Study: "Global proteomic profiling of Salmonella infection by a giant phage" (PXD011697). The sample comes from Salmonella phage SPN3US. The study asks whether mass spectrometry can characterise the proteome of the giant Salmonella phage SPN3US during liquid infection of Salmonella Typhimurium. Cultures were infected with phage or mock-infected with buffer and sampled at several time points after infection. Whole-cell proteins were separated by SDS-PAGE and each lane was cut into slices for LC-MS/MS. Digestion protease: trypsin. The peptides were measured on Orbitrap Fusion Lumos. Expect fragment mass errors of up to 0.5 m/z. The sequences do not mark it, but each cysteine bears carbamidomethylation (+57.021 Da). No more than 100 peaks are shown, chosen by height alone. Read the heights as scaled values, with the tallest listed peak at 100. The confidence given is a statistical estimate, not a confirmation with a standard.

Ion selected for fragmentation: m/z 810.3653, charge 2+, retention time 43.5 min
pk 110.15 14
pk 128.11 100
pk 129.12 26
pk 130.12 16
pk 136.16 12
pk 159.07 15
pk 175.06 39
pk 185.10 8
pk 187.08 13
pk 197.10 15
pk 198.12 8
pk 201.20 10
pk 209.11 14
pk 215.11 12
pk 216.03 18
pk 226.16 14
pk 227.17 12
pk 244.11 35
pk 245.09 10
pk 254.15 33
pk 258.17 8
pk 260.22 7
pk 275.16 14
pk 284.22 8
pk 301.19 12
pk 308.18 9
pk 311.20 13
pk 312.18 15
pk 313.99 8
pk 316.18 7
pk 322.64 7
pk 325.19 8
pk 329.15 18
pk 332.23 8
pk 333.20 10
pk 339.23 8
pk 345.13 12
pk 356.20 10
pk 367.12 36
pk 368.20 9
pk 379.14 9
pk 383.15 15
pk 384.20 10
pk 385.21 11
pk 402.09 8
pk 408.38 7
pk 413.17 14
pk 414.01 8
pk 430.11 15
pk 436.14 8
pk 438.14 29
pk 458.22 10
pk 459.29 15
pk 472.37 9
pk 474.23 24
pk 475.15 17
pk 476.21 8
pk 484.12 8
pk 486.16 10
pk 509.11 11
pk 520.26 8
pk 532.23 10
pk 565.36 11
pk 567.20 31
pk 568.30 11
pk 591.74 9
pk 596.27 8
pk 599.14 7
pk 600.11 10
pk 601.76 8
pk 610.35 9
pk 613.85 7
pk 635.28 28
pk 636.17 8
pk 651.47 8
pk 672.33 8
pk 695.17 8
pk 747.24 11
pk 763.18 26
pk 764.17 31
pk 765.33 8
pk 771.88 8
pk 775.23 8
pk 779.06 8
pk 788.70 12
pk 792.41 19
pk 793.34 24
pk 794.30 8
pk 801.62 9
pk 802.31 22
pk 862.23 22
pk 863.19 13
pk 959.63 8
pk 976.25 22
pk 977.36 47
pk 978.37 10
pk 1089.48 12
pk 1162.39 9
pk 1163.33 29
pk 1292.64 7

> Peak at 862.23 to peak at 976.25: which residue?
Observed 114.02, residue mass 114.04, matched to asparagine (N).

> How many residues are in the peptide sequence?
Its length is 13 residues.

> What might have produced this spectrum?
LTNEWNVQCNGER
Probability correct: 99%
Other candidates: none

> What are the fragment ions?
[(159.07, "imm(W)"), (175.06, "y1"), (187.08, "a2"), (197.10, "b2-H2O"), (215.11, "b2"), (301.19, "a3"), (311.20, "b3-H2O"), (312.18, "b3-NH3"), (329.15, "b3"), (430.11, "a4"), (458.22, "b4"), (635.28, "y5"), (636.17, "y5 M+1"), (763.18, "y6"), (801.62, "parent-H2O++"), (862.23, "y7"), (863.19, "y7 M+1"), (976.25, "y8"), (1162.39, "y9")]

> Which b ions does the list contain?
b2, b3 and b4.

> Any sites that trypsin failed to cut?
No site was missed.

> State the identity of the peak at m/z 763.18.
mz=763.18; ion=y6; description=the last 6 residues (QCNGER), charge 1+